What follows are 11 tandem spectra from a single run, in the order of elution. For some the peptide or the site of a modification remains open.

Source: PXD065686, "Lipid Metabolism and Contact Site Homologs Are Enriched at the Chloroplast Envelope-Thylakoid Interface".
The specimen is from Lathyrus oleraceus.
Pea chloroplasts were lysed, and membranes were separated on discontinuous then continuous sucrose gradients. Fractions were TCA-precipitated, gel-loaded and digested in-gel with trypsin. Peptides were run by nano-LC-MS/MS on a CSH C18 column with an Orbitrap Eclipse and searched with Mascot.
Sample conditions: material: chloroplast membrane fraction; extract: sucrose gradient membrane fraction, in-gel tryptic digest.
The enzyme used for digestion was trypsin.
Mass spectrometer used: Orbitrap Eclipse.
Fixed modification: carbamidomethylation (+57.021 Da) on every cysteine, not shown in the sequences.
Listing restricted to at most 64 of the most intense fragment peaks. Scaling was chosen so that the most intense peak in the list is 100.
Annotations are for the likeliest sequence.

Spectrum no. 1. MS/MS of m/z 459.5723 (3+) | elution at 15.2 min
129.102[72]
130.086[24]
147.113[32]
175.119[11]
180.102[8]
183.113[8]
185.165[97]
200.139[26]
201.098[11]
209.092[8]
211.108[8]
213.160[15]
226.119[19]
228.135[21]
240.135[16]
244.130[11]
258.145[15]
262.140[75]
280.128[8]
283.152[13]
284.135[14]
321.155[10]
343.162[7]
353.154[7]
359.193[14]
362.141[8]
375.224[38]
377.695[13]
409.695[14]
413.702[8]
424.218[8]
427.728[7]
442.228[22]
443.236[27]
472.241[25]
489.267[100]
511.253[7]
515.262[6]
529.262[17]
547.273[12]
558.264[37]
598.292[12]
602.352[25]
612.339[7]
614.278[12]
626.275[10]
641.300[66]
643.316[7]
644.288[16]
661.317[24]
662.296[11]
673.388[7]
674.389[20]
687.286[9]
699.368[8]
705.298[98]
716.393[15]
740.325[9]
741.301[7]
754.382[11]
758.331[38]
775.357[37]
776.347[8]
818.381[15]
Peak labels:
mz,ion
147.113,y1 +K
262.140,y2 +D
375.224,y3 +I
489.267,y4 +N
602.352,y5 +I
716.393,y6 +N
258.145,b2 +KE
359.193,b3 +T
180.102,b3++
547.273,b5 +TS
661.317,b6 +N
775.357,b7 +N
129.102,y1-H2O
130.086,y1-NH3
244.130,y2-H2O
472.241,y4-NH3
699.368,y6-NH3
240.135,b2-H2O
442.228,b4-H2O
529.262,b5-H2O
644.288,b6-NH3
758.331,b7-NH3
200.139,int. NI-CO
228.135,int. NI
343.162,int. NID
Shortlist:
  KETTSNNINIDK: 99%
PTMs: none

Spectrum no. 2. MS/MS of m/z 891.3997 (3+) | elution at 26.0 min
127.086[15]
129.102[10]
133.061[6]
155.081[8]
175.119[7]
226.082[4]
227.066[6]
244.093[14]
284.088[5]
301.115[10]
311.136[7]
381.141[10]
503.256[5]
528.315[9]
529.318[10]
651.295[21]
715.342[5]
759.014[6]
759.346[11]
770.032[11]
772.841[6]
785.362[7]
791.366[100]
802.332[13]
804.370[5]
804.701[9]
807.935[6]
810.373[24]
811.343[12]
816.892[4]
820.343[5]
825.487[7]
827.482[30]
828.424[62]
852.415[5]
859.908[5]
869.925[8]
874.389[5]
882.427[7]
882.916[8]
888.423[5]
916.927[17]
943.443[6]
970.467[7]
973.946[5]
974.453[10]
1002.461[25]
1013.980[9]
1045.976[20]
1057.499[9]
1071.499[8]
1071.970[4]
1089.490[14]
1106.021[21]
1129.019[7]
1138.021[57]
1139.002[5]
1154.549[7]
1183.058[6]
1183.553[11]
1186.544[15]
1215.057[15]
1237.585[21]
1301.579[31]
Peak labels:
mz,ion
175.119,y1 +R
503.256,y4 +EAQ
828.424,y7 +PVE
943.443,y8 +D
1057.499,y9 +N
1301.579,y11 +PM(ox)
651.295,y11++
715.342,y12++ +K
859.908,y15++ +STT
888.423,y16++ +G
916.927,y17++ +G
973.946,y18++ +N
1002.461,y19++ +G
1045.976,y20++ +S
1089.490,y21++ +S
1138.021,y22++ +P
1186.544,y23++ +P
791.366,y23+++
1215.057,y24++ +G
810.373,y24+++
244.093,b2 +DQ
301.115,b3 +G
1237.585,y11-CH4SO
1013.980,y20-CH4SO++
1106.021,y22-CH4SO++
1129.019,y22-H2O++
1154.549,y23-CH4SO++
1183.058,y24-CH4SO++
226.082,b2-H2O
227.066,b2-NH3
284.088,b3-NH3
381.141,b4-NH3
127.086,int. GP-CO
155.081,int. GP
974.453,y18++ 13C
1183.553,y24-CH4SO++ 13C
Shortlist:
  DQGPPSSGNGGSTTKPM(ox)NDPVEEAQR: 99%
PTMs: oxidation on M17
Protein match: Transmembrane protein (KIW84_034511, A0A9D5B194)

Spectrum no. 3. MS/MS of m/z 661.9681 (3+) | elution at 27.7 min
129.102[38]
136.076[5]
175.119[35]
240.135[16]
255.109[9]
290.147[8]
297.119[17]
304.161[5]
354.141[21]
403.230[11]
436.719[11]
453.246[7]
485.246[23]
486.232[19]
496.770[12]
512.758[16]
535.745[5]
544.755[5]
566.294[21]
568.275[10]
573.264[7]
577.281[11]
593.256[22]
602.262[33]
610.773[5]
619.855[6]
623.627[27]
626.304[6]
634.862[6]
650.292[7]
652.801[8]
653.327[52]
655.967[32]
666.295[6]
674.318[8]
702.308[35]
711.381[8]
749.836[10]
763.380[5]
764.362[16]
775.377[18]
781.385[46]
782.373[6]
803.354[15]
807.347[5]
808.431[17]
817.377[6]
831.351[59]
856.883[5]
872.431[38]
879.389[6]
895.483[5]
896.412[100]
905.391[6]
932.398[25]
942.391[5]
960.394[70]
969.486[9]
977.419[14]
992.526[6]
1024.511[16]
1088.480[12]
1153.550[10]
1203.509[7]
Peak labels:
mz,ion
175.119,y1 +R
290.147,y2 +D
403.230,y3 +I
566.294,y4 +Y
653.327,y5 +S
781.385,y6 +Q
896.412,y7 +D
1024.511,y8 +K
512.758,y8++
1153.550,y9 +E
577.281,y9++
749.836,y12++ +SEE
807.347,y13++ +D
856.883,y14++ +V
623.627,y15+++ +R
486.232,b4
573.264,b5 +S
702.308,b6 +E
831.351,b7 +E
960.394,b8 +E
1088.480,b9 +K
544.755,b9++
1203.509,b10 +D
602.262,b10++
666.295,b11++ +Q
905.391,b15++
763.380,y6-H2O
764.362,y6-NH3
879.389,y7-NH3
568.275,y9-H2O++
255.109,b2-NH3
942.391,b8-H2O
535.745,b9-H2O++
593.256,b10-H2O++
803.354,a7
932.398,a8
655.967,prec-H2O+++
136.076,immonium Y
Shortlist:
  DRVDSEEEKDQSYIDR: 99%
PTMs: none
Protein match: Acetyl-coenzyme A carboxylase carboxyl transferase subunit beta, chloroplastic (accD, P18823)

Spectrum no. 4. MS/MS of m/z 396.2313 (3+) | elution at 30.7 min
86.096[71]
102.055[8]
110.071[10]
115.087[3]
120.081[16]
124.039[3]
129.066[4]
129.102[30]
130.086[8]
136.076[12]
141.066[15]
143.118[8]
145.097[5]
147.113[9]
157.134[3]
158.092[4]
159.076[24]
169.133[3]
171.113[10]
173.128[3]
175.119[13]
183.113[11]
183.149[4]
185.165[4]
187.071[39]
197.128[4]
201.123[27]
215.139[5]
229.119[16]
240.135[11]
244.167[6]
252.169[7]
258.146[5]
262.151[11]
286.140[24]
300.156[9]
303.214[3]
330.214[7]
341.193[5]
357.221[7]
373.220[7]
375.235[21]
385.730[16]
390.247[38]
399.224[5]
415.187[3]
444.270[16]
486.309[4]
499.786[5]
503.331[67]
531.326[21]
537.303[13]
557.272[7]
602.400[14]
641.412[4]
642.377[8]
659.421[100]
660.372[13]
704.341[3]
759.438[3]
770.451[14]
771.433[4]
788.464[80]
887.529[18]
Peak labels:
mz,ion
147.113,y1 +K
303.214,y2 +R
390.247,y3 +S
503.331,y4 +I
252.169,y4++
602.400,y5 +V
659.421,y6 +G
330.214,y6++
788.464,y7 +E
887.529,y8 +V
444.270,y8++
537.303,y10++ +GE
171.113,b2 +IG
300.156,b3 +E
399.224,b4 +V
129.102,y1-H2O
130.086,y1-NH3
373.220,y3-NH3
486.309,y4-NH3
641.412,y6-H2O
770.451,y7-H2O
771.433,y7-NH3
385.730,y7-H2O++
499.786,y9-H2O++
143.118,a2
159.076,int. GE-CO
173.128,int. IS-CO
183.113,int. IS-H2O
187.071,int. GE
201.123,int. IS
229.119,int. EV
286.140,int. GEV
86.096,immonium L/I
102.055,immonium E
Shortlist:
  IGEVEGVISRK: 99%
PTMs: none
Protein match: Inactive ATP-dependent zinc metalloprotease FTSHI 5 (KIW84_063900, A0A9D4WB26)

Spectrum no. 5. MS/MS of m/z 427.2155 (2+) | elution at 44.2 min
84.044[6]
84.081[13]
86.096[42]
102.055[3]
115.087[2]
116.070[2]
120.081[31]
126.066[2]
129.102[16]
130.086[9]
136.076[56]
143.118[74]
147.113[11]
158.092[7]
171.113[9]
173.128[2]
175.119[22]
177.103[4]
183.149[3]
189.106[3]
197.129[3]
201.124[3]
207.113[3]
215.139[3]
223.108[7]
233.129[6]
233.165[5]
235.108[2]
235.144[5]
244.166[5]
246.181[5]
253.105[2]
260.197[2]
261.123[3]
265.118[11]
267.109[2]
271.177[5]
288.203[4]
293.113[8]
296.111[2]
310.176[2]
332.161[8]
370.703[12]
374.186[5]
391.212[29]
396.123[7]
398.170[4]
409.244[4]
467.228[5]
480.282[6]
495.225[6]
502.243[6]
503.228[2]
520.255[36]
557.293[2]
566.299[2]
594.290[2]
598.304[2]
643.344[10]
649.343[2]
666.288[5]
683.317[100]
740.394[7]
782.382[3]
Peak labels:
mz,ion
147.113,y1 +K
683.317,y6
171.113,b2 +VA
129.102,y1-H2O
130.086,y1-NH3
374.186,y3-H2O
666.288,y6-NH3
143.118,a2
84.081,immonium K-NH3
120.081,immonium F
Shortlist:
  VAGSFMNK: 50%

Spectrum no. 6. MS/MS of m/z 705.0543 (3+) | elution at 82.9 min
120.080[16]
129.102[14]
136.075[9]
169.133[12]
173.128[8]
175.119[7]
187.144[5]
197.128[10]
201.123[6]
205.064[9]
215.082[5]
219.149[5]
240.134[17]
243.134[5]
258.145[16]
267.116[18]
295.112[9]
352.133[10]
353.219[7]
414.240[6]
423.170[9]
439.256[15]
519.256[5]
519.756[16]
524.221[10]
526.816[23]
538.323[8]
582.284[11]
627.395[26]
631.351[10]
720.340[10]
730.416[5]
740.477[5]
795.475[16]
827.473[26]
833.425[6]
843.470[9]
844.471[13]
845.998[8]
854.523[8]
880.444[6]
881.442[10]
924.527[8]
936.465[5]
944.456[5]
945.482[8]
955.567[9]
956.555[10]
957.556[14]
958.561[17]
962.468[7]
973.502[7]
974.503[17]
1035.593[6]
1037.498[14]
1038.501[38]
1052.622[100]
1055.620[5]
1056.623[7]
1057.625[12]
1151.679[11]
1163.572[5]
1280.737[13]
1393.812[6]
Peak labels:
mz,ion
627.395,y5
740.477,y6 +L
854.523,y7 +N
955.567,y8 +T
1052.622,y9 +P
526.816,y9++
1280.737,y11 +EV
1393.812,y12 +I
795.475,y14++ +PV
845.998,y15++ +T
295.112,b2 +M(ox)F
423.170,b3 +Q
524.221,b4 +T
720.340,b6 +PV
833.425,b7 +I
962.468,b8 +E
129.102,y1-H2O
1035.593,y9-NH3
944.456,b8-H2O
267.116,a2
169.133,int. PV-CO
197.128,int. PV
243.134,int. IE
439.256,int. PVIE
538.323,int. PVIEV
120.080,immonium F
Shortlist:
  M(ox)FQTPVIEVPTNLPNIRK: 99%
PTMs: oxidation on M1
Protein match: Protein translocase subunit SecA (KIW84_052581, A0A9D5AFF7)
Probable co-eluting peptide: M(ox)GFVLGNDGVLLR (2+), giving y1 175.119, b2 205.064, b3 352.133, y8 843.470, y9 956.555, y10 1055.620

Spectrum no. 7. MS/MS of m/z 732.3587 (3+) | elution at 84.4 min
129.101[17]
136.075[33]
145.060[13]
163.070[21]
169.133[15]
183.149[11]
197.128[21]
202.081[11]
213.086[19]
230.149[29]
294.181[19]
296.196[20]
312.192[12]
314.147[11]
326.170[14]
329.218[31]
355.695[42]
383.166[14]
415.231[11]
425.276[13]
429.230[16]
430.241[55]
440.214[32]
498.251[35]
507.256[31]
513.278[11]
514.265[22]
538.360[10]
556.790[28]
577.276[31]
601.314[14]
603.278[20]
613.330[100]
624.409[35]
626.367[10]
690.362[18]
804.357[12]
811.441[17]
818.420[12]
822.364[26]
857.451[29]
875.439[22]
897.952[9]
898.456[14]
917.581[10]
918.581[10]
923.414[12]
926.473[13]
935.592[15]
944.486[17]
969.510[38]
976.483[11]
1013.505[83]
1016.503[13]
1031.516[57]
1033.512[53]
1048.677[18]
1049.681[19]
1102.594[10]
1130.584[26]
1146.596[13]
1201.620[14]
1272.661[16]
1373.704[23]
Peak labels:
mz,ion
163.070,y2 +SG
822.364,y8
923.414,y9 +T
1033.512,y20++
514.265,b4
613.330,b5 +V
355.695,b6++ +P
857.451,b7 +F
429.230,b7++
944.486,b8 +S
1031.516,b9 +S
1130.584,b10 +V
1201.620,b11 +A
601.314,b11++
1272.661,b12 +A
1373.704,b13 +T
145.060,y2-H2O
202.081,y3-H2O
804.357,y8-H2O
926.473,b8-H2O
1013.505,b9-H2O
507.256,b9-H2O++
556.790,b10-H2O++
897.952,b17-H2O++
1102.594,a10
169.133,int. VP-CO
197.128,int. VP
213.086,int. PD
326.170,int. EVP
440.214,int. PDIN
603.278,int. PDINY
136.075,immonium Y
898.456,b17-H2O++ 13C
Shortlist:
  ERVEVPFSSVAATPDINYGSG: 99%
PTMs: none
Protein match: Plastid division protein PDV2 (KIW84_075564, A0A9D4VVP6)
Probable co-eluting peptide: TKVPVVPITLIGTGQIM(ox)PTGR (3+), giving b2 230.149, b3 329.218, y4 430.241, y5 577.276, b6 624.409, y6 690.362, y7 818.420, y8 875.439, b9 935.592, y9 976.483, b10 1048.677, y11 1146.596

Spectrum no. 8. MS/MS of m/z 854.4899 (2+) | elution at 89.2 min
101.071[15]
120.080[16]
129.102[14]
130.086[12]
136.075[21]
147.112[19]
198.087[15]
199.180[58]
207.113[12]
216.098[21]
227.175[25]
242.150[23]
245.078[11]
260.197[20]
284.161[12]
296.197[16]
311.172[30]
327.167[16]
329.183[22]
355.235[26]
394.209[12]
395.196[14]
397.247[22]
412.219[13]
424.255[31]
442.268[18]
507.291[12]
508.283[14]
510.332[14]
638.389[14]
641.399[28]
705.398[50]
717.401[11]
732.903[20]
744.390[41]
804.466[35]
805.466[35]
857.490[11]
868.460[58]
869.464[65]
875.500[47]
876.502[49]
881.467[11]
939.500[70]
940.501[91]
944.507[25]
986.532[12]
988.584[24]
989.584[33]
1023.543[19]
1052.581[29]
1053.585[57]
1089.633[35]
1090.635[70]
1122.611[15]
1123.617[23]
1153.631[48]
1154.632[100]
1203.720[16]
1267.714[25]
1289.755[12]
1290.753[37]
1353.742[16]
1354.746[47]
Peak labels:
mz,ion
147.112,y1 +K
260.197,y2 +L
705.398,y6
868.460,y7 +Y
939.500,y8 +A
1052.581,y9 +L
1153.631,y10 +T
1353.742,y12 +SL
227.175,b2 +IL
355.235,b3 +Q
442.268,b4 +S
129.102,y1-H2O
130.086,y1-NH3
641.399,y6-CH4SO
804.466,y7-CH4SO
875.500,y8-CH4SO
988.584,y9-CH4SO
1089.633,y10-CH4SO
1289.755,y12-CH4SO
424.255,b4-H2O
638.389,b6-H2O
199.180,a2
311.172,int. LQS-H2O
329.183,int. LQS
101.071,immonium Q
136.075,immonium Y
805.466,y7-CH4SO 13C
876.502,y8-CH4SO 13C
Shortlist:
  ILQSLTLAYGQM(ox)ILK: 99%
PTMs: oxidation on M12
Protein match: Protein kinase domain-containing protein (KIW84_041996, A0A9D4XA35)

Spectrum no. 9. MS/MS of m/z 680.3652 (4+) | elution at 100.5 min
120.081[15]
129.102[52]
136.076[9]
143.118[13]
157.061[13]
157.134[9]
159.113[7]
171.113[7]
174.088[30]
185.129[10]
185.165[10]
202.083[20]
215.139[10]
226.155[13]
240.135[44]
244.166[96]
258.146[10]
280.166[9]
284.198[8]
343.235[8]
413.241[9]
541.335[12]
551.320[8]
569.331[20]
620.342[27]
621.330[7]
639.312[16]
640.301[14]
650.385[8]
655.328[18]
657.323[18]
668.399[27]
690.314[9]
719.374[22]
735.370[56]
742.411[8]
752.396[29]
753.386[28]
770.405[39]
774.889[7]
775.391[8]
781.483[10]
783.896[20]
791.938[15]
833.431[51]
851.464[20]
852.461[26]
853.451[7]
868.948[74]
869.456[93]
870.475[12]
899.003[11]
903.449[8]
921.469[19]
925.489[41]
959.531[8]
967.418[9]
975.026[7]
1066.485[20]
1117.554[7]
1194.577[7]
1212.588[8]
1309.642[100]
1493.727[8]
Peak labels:
mz,ion
244.166,y2 +PK
343.235,y3 +V
620.342,y5 +YN
735.370,y6 +D
921.469,y8 +SV
1212.588,y11 +GSF
1309.642,y12 +P
655.328,y12++
719.374,y13++ +K
783.896,y14++ +E
833.431,y15++ +V
868.948,y16++ +A
925.489,y17++ +L
975.026,y18++ +V
202.083,b2 +NS
657.323,b7
770.405,b8 +L
129.102,y1-H2O
226.155,y2-H2O
1194.577,y11-H2O
774.889,y14-H2O++
639.312,b7-H2O
640.301,b7-NH3
752.396,b8-H2O
753.386,b8-NH3
851.464,b9-H2O
174.088,a2
742.411,a8
143.118,int. GL-CO
157.134,int. LA-CO
171.113,int. GL
185.129,int. LA
215.139,int. LT
240.135,int. EK-H2O
258.146,int. EK
284.198,int. VLA
413.241,int. LAVE
569.331,int. PSLTGL
120.081,immonium F
136.076,immonium Y
775.391,y14-H2O++ 13C
869.456,y16++ 13C
Shortlist:
  NSPSLTGLVLAVEKPGSFSVDYNVPK: 99%
PTMs: none
Protein match: Outer envelope pore protein 24, chloroplastic (OEP24, O49929)

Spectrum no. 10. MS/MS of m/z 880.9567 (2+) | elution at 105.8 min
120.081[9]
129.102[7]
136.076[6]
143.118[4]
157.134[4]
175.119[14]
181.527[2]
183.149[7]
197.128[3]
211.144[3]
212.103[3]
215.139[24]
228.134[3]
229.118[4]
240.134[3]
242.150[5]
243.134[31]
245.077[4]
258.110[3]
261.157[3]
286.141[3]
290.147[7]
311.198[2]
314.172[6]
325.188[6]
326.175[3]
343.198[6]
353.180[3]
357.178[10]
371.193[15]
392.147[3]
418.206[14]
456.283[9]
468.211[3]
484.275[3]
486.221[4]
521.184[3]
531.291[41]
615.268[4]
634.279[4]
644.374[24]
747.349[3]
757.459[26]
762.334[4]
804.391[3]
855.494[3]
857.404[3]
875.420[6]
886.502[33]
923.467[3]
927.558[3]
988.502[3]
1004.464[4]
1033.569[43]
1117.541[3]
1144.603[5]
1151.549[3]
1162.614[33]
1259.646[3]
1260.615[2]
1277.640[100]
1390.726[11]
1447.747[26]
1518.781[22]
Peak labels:
mz,ion
175.119,y1 +R
290.147,y2 +D
418.206,y3 +Q
531.291,y4 +L
644.374,y5 +I
757.459,y6 +L
886.502,y7 +E
1033.569,y8 +F
1162.614,y9 +E
1277.640,y10 +D
1390.726,y11 +I
1447.747,y12 +G
1518.781,y13 +A
243.134,b2 +LE
314.172,b3 +A
371.193,b4 +G
484.275,b5 +I
875.420,b8 +DEF
1004.464,b9 +E
1117.541,b10 +L
1144.603,y9-H2O
1260.615,y10-NH3
353.180,b4-H2O
857.404,b8-H2O
215.139,a2
343.198,a4
456.283,a5
229.118,int. ID
242.150,int. LQ
245.077,int. DE
258.110,int. EAG
286.141,int. GID
357.178,int. LQD
392.147,int. DEF
120.081,immonium F
Shortlist:
  LEAGIDEFELILQDR: 99%
PTMs: none
Protein match: peptidylprolyl isomerase (KIW84_011487, A0A9D5BF26)

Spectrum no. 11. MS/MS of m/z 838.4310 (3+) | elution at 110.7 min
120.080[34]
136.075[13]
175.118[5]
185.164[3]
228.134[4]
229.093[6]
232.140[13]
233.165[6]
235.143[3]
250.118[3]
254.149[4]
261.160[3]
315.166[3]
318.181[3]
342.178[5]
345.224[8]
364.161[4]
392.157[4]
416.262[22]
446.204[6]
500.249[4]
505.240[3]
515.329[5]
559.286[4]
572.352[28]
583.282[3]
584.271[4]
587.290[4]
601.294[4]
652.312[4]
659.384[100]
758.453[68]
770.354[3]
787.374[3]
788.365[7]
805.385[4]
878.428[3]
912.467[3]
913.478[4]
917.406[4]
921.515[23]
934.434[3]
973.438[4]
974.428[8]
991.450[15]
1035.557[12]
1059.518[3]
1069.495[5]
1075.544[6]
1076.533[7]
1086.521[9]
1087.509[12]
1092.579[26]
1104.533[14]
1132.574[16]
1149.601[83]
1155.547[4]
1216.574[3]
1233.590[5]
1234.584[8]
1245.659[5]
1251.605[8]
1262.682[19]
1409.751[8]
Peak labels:
mz,ion
175.118,y1 +R
232.140,y2 +G
345.224,y3 +L
416.262,y4 +A
515.329,y5 +V
572.352,y6 +G
659.384,y7 +S
758.453,y8 +V
921.515,y9 +Y
1035.557,y10 +N
1092.579,y11 +G
1149.601,y12 +G
1262.682,y13 +L
1409.751,y14 +F
500.249,b5
601.294,b6 +T
805.385,b8 +GF
934.434,b9 +E
991.450,b10 +G
1104.533,b11 +L
1251.605,b12 +F
1075.544,y11-NH3
1132.574,y12-NH3
1245.659,y13-NH3
254.149,b3-H2O
583.282,b6-H2O
584.271,b6-NH3
787.374,b8-H2O
917.406,b9-NH3
973.438,b10-H2O
974.428,b10-NH3
1086.521,b11-H2O
1087.509,b11-NH3
1233.590,b12-H2O
1234.584,b12-NH3
1076.533,a11
228.134,int. LN
229.093,int. NN
233.165,int. LF-CO
261.160,int. LF
315.166,int. SLN
318.181,int. GLF
342.178,int. LNN
392.157,int. GGNY
120.080,immonium F
136.075,immonium Y
Shortlist:
  ASLNNTGFEGLFLGGNYVSGVALGR: 99%
PTMs: none
Protein match: Protoporphyrinogen oxidase (KIW84_064321, A0A9D5A5Z7)